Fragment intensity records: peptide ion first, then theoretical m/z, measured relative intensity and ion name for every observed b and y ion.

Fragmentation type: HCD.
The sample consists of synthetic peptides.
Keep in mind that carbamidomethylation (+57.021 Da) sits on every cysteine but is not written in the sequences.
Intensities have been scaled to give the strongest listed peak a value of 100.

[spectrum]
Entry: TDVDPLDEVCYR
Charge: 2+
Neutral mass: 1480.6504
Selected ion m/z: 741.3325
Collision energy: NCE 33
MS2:
175.119=8.36 [y1]
217.082=38.55 [b2]
316.150=6.61 [b3]
338.182=2.22 [y2]
431.177=8.86 [b4]
498.213=9.01 [y3]
526.247=18.23 [y8++]
528.230=1.92 [b5]
597.281=9.59 [y4]
726.324=22.88 [y5]
841.351=30.10 [y6]
954.435=14.77 [y7]
1051.488=100.00 [y8]
1166.515=23.45 [y9]
1265.583=6.40 [y10]

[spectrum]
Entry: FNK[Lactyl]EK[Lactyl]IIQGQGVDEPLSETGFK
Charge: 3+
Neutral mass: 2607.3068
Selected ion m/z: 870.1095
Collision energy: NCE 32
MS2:
147.113=21.11 [y1]
176.105=0.51 [y3++]
262.119=20.78 [b2]
294.181=6.46 [y2]
296.142=13.73 [b4++]
351.203=12.07 [y3]
396.200=9.47 [b5++]
439.735=16.96 [y8++]
452.250=28.10 [y4]
452.742=8.05 [b6++]
462.235=37.26 [b3]
509.284=4.24 [b7++]
561.769=1.93 [y10++]
581.293=7.12 [y5]
591.277=27.05 [b4]
601.824=6.77 [b9++]
611.304=8.03 [y11++]
668.325=38.94 [y6]
694.364=6.95 [b11++]
703.844=2.46 [y13++]
732.354=2.24 [y14++]
781.409=16.72 [y7]
791.393=50.49 [b5]
796.384=17.59 [y15++]
801.412=1.61 [b13++]
878.462=100.00 [y8]
904.477=41.63 [b6]
914.460=0.42 [b15++]
1007.504=17.24 [y9]
1009.526=4.40 [y18++]
1017.562=23.71 [b7]
1122.531=74.27 [y10]
1145.620=3.48 [b8]
1174.105=0.49 [y20++]
1202.642=1.82 [b9]
1221.600=14.89 [y11]
1278.621=27.86 [y12]
1330.700=0.79 [b10]
1387.722=2.98 [b11]
1406.680=2.49 [y13]
1463.701=14.95 [y14]
1704.844=0.65 [y16]

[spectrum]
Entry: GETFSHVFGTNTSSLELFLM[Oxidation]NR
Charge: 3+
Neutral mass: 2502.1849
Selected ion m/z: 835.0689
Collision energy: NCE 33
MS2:
175.119=35.30 [y1]
187.071=10.71 [b2]
288.119=8.41 [b3]
289.162=20.89 [y2]
405.221=3.39 [y6++]
436.197=39.97 [y3]
453.211=3.74 [b8++]
549.281=56.20 [y4]
589.267=4.81 [b11++]
639.791=17.00 [b12++]
659.278=15.04 [b6]
696.350=100.00 [y5]
758.347=43.75 [b7]
809.434=72.07 [y6]
905.415=33.28 [b8]
938.476=76.07 [y7]
962.437=11.98 [b9]
1051.560=24.16 [y8]
1063.484=19.41 [b10]
1138.593=26.10 [y9]
1177.527=22.55 [b11]
1225.625=12.10 [y10]
1278.575=10.03 [b12]
1452.639=6.86 [b14]

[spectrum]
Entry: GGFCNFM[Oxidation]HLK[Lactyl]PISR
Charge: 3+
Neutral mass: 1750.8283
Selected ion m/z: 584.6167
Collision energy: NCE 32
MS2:
115.050=16.58 [b2]
175.119=36.35 [y1]
236.648=8.93 [y4++]
262.119=16.54 [b3]
262.151=8.69 [y2]
393.248=14.15 [y6++]
422.149=1.26 [b4]
461.777=30.42 [y7++]
472.288=100.00 [y4]
535.295=16.60 [y8++]
608.829=16.52 [y9++]
640.781=1.52 [b10++]
665.850=26.56 [y10++]
672.404=28.59 [y5]
785.488=17.32 [y6]
830.296=0.46 [b7]
922.547=16.63 [y7]
1069.582=5.69 [y8]
1216.651=0.38 [y9]
1330.694=0.42 [y10]

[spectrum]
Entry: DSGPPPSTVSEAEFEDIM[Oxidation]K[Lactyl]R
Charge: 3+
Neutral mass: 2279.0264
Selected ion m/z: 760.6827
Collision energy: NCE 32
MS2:
175.119=100.00 [y1]
203.066=5.66 [b2]
260.088=1.49 [b3]
318.181=0.52 [y4++]
357.140=5.79 [b4]
375.235=35.21 [y2]
440.216=1.53 [y6++]
454.193=6.60 [b5]
513.750=1.46 [y7++]
522.270=20.73 [y3]
613.790=4.15 [y9++]
635.354=16.65 [y4]
638.278=0.68 [b7]
739.326=11.19 [b8]
750.381=20.81 [y5]
838.394=5.02 [b9]
879.424=13.29 [y6]
913.927=3.61 [y15++]
1054.469=6.62 [b11]
1125.506=4.86 [b12]
1155.535=9.83 [y8]
1226.572=5.58 [y9]
1355.615=1.24 [y10]
1442.647=2.92 [y11]

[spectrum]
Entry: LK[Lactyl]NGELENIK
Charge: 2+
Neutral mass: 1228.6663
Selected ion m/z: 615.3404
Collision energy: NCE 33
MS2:
147.113=24.87 [y1]
260.197=9.81 [y2]
314.207=34.59 [b2]
374.240=19.08 [y3]
428.250=5.23 [b3]
485.272=4.81 [b4]
503.282=15.69 [y4]
558.798=10.45 [y9++]
614.314=2.01 [b5]
616.366=18.97 [y5]
727.398=2.71 [b6]
745.409=4.57 [y6]
802.430=32.37 [y7]
856.441=1.58 [b7]
916.473=100.00 [y8]
970.484=3.30 [b8]
1083.568=7.90 [b9]
1116.589=13.76 [y9]